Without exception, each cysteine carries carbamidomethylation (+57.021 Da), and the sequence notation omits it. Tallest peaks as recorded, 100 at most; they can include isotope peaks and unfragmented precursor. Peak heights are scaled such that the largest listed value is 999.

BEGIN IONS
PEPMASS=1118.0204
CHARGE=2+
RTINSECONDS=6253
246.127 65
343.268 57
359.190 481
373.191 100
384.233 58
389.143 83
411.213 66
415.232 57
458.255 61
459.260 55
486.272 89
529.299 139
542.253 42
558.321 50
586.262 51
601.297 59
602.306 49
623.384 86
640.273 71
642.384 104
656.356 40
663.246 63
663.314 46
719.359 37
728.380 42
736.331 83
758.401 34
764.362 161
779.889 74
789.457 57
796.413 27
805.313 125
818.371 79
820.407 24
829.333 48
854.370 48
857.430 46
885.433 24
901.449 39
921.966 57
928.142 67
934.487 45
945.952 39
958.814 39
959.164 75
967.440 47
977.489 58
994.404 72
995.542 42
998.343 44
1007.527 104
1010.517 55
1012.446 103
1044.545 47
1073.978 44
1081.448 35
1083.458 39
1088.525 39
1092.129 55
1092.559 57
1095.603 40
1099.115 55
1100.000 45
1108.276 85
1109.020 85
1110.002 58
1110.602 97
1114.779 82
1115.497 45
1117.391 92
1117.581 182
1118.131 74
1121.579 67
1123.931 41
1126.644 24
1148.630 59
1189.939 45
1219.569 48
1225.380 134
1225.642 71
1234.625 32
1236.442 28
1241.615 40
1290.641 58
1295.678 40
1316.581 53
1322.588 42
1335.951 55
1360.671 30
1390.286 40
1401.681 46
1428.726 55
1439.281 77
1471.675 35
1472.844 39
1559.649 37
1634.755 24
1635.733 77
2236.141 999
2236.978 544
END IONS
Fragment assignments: 359.190 (y3 +PDK) | 458.255 (y4 +V) | 529.299 (y5 +A) | 642.384 (y6 +L) | 789.457 (y7 +F) | 1007.527 (y9 +SM) | 1241.615 (y11 +SF) | 1471.675 (y13 +DD) | 736.331 (y13 2+) | 1634.755 (y14 +Y) | 373.191 (b3 +VLC) | 486.272 (b4 +L) | 601.297 (b5 +D) | 764.362 (b6 +Y) | 994.404 (b8 +DD) | 1081.448 (b9 +S) | 1109.020 (p-H2O 2+)
Sequence: VLCLDYDDSFSMFLAVPDK, probability 99%
Chemical formula: C101H151N21O32S2 | Precursor mass error: -0.6 ppm | Bond coverage: 12 of 18 | From protein: Thyroxine-binding globulin (LOC109063184, A0A8C1XCG6) | Location: 248-266

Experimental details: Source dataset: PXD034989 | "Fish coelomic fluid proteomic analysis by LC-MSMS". Enzyme: trypsin. Measurements were performed with timsTOF Pro as the instrument.